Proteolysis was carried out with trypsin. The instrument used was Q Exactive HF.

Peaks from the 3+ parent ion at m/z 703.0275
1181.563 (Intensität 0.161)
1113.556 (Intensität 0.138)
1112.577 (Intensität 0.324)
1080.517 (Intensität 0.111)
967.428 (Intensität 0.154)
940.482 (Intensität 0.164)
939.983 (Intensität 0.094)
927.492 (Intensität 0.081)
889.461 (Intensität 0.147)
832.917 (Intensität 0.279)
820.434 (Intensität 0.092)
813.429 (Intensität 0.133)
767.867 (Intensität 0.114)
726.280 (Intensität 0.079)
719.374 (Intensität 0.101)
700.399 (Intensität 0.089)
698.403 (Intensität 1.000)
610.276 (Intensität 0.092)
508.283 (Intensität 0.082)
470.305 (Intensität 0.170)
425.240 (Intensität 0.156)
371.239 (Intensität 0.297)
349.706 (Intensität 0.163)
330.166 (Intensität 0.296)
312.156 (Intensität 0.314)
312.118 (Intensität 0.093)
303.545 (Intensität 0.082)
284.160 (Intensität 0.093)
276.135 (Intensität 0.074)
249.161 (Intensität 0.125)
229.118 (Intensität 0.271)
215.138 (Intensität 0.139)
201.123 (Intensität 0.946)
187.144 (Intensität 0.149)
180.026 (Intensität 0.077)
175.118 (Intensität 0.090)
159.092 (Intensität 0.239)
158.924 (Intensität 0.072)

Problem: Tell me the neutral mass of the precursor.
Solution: 2106.061 Da, found by subtracting 1.00728 from the m/z and multiplying the difference by 3.

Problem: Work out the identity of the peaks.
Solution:
| m/z | ion |
|---|---|
| 175.12 | y1 +R |
| 371.24 | y3 +PV |
| 470.31 | y4 +V |
| 698.40 | y6 +PM |
| 349.71 | y6 2+ |
| 813.43 | y7 +D |
| 1112.58 | y10 +GEL |
| 832.92 | y14 2+ |
| 889.46 | y15 2+ +I |
| 939.98 | y16 2+ +T |
| 229.12 | b2 +DL |
| 330.17 | b3 +T |
| 1181.56 | b10 |
| 767.87 | y13-NH3 2+ |
| 312.16 | b3-H2O |
| 425.24 | b4-H2O |
| 201.12 | a2 |
| 187.14 | internal LT-CO |
| 215.14 | internal LT |
| 940.48 | y16 2+ isotope |

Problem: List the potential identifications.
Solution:
1) DLTILQC(pam)HGELDPMVPVR, probability 0.99